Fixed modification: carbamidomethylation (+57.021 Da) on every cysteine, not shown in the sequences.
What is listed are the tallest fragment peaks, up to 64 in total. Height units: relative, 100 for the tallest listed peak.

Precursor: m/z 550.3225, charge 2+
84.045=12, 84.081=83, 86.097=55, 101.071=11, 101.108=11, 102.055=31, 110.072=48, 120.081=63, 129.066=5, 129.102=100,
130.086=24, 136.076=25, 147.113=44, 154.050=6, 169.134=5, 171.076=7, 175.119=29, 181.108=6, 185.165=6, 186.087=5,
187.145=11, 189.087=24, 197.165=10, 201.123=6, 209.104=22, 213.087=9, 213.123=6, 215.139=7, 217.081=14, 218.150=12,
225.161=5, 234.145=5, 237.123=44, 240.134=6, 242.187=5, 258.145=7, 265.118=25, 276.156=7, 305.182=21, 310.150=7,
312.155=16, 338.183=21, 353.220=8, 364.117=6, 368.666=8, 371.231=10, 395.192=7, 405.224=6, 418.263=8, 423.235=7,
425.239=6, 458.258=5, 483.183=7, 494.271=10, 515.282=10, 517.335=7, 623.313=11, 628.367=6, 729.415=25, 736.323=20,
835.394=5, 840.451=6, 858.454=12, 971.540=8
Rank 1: KLEPDVISAK [confident]
Modifications: none
Elemental formula: C49H86N12O16
Precursor mass error: +1.8 ppm
Matched intensity: 48%
Bonds covered: 8 of 9
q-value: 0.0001
Species: Caenorhabditis elegans
Precursor neutral mass: 1098.630 Da
Order not shown by the fragments: P4-D5
Annotation:
84.045,E-H2O immonium
84.081,K-NH3 immonium
86.097,L/I immonium
101.108,a1+
102.055,E immonium
129.102,y1-H2O+
130.086,y1-NH3+
147.113,y1+
201.123,y2-NH3+
218.150,y2+
225.161,b2-NH3+
242.187,b2+
305.182,y3+
312.155,internal PDV
353.220,b3-H2O+
371.231,b3+
418.263,y4+
425.239,internal PDVI
517.335,y5+
729.415,y7+
840.451,y8-H2O+
858.454,y8+
971.540,y9+

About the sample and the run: Species listed for the study: Caenorhabditis elegans and Homo sapiens. Protein digestion was performed with trypsin. Acquired on Q Exactive HF with HCD.